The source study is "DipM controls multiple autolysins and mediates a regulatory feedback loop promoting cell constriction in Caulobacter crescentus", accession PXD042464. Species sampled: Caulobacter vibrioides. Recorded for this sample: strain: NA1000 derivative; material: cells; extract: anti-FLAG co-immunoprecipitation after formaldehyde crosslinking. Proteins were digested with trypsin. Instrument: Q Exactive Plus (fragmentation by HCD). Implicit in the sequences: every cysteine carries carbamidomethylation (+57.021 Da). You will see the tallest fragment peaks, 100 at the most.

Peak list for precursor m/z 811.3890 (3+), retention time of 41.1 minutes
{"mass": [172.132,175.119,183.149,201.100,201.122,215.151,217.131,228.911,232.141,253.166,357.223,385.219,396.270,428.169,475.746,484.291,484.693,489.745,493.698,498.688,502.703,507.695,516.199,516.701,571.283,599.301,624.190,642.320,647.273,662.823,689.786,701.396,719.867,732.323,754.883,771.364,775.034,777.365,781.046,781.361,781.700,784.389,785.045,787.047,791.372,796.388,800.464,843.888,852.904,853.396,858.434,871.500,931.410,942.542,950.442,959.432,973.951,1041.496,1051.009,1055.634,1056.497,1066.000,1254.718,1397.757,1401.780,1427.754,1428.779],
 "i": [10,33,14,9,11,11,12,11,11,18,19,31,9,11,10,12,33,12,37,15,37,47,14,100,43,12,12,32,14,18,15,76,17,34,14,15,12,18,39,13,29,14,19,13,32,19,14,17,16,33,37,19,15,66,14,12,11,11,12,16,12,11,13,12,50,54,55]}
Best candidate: unidentified